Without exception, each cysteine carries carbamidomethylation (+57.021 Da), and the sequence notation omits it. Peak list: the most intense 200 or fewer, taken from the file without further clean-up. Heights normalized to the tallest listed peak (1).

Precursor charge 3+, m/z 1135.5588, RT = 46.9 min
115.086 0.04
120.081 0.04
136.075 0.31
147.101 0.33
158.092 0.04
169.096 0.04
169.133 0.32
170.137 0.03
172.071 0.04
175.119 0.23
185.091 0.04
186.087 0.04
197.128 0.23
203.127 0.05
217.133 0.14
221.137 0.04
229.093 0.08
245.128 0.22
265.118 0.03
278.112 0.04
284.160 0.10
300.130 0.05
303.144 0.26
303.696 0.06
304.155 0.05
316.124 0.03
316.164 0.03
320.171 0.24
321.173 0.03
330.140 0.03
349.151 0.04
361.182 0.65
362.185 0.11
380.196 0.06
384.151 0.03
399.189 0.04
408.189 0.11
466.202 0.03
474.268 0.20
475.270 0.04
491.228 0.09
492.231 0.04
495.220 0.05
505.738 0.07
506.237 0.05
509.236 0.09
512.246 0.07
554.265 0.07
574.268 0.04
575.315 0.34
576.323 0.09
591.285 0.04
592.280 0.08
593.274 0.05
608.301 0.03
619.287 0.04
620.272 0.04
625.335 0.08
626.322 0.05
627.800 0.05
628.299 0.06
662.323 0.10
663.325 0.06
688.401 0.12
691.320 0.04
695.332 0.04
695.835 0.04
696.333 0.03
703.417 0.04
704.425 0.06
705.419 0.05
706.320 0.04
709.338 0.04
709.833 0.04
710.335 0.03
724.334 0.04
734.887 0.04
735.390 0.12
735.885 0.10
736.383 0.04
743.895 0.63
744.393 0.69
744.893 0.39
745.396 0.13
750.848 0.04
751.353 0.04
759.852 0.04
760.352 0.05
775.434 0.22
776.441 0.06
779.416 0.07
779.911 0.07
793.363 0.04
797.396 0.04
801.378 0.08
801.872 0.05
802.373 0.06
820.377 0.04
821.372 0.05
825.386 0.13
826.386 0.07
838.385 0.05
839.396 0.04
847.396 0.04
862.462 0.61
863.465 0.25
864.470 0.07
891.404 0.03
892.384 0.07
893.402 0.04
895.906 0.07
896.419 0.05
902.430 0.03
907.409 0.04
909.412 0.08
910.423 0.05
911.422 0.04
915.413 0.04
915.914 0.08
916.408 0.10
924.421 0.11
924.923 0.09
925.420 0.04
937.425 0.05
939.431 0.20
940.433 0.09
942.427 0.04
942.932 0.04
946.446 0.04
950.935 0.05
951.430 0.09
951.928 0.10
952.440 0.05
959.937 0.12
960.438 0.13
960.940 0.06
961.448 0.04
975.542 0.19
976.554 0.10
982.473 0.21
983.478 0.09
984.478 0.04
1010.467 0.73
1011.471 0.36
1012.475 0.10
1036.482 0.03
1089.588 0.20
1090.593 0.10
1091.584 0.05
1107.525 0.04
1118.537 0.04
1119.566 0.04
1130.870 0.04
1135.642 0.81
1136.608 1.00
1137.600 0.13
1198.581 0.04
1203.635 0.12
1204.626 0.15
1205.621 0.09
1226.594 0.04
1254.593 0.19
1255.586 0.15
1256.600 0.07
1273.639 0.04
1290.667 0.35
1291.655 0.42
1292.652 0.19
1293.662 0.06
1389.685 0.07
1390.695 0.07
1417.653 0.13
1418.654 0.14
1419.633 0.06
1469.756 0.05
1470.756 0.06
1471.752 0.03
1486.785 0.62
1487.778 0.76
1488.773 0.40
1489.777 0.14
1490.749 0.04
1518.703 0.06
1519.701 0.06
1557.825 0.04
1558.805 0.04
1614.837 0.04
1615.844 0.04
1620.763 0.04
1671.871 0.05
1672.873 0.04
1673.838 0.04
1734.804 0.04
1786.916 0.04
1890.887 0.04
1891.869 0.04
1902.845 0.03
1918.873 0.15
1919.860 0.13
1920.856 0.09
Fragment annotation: 175.12 y1, 361.18 y3, 474.27 y4, 575.32 y5, 688.40 y6, 775.43 y7, 862.46 y8, 975.54 y9, 1089.59 y10, 1203.64 y11, 1290.67 y12, 1486.79 y14, 743.90 y14++, 1557.83 y15, 779.42 y15++, 1614.84 y16, 1671.87 y17, 320.17 b2, 591.29 b5, 662.32 b6, 825.39 b7, 939.43 b8, 1010.47 b9, 505.74 b9++, 1107.53 b10, 554.27 b10++, 1254.59 b11, 627.80 b11++, 1417.65 b12, 709.34 b12++, 1518.70 b13, 759.85 b13++, 895.91 b16++, 924.42 b17++, 1918.87 b18, 959.94 b18++, 158.09 y1-NH3, 1273.64 y12-NH3, 1469.76 y14-NH3, 734.89 y14-H2O++, 735.39 y14-NH3++, 303.14 b2-NH3, 574.27 b5-NH3, 619.29 b11-NH3++, 750.85 b13-H2O++, 801.38 b14-H2O++, 915.41 b17-H2O++, 915.91 b17-NH3++, 950.94 b18-H2O++, 951.43 b18-NH3++, 797.40 a7, 982.47 a9, 1226.59 a11, 1890.89 a18, 169.10 AP internal, 169.13 PV-CO internal, 172.07 NG internal, 185.09 PS internal, 186.09 NA internal, 197.13 PV internal, 217.13 PF-CO internal, 229.09 NN internal, 245.13 PF internal, 265.12 YT internal, 278.11 YN internal, 284.16 PVS internal, 300.13 NGGA internal, 316.12 SNN internal, 316.16 APF internal, 330.14 TNGG internal, 349.15 AYN internal, 408.19 PFY internal, 509.24 PFYT internal, 512.25 PVSNN internal, 724.33 PFYTTN internal, 120.08 F immonium, 136.08 Y immonium, 170.14 PV-CO internal M+1, 321.17 b2 M+1, 362.19 y3 M+1, 475.27 y4 M+1, 506.24 b9++ M+1, 576.32 y5 M+1, 628.30 b11++ M+1, 663.33 b6 M+1, 709.83 b12++ M+1, 710.34 b12++ M+2, 744.39 y14++ M+1, 744.89 y14++ M+2, 745.40 y14++ M+3, 751.35 b13-H2O++ M+1, 760.35 b13++ M+1, 776.44 y7 M+1, 779.91 y15++ M+1, 801.87 b14-H2O++ M+1, 802.37 b14-H2O++ M+2, 826.39 b7 M+1, 863.47 y8 M+1, 864.47 y8 M+2, 916.41 b17-NH3++ M+1, 924.92 b17++ M+1, 925.42 b17++ M+2, 940.43 b8 M+1, 951.93 b18-NH3++ M+1, 960.44 b18++ M+1, 960.94 b18++ M+2, 961.45 b18++ M+3, 976.55 y9 M+1, 983.48 a9 M+1, 984.48 a9 M+2, 1011.47 b9 M+1, 1012.48 b9 M+2, 1090.59 y10 M+1, 1255.59 b11 M+1, 1256.60 b11 M+2, 1418.65 b12 M+1, 1470.76 y14-NH3 M+1, 1471.75 y14-NH3 M+2, 1487.78 y14 M+1, 1488.77 y14 M+2, 1489.78 y14 M+3, 1519.70 b13 M+1, 1615.84 y16 M+1, 1672.87 y17 M+1
Suggested sequence: YRPSSAYNAPFYTTNGGAPVSNNISSLTIGER [99%]
PTMs: none; Molecular formula: C149H226N42O50; Bond coverage: 25 of 31; Observed mass: 3403.655 Da; Order not fixed by the main ion series: Y1-R2, P3-S5, T14-N15, P19-V20, G30-E31

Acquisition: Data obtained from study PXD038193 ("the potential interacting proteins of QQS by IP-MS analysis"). This one is from Arabidopsis thaliana. Sample conditions: material: anthers; time: flower stage 12-15; genotype: wild type; extract: anti-FLAG immunoprecipitation. The proteins had been digested by trypsin. MS/MS on LTQ, fragmentation by HCD.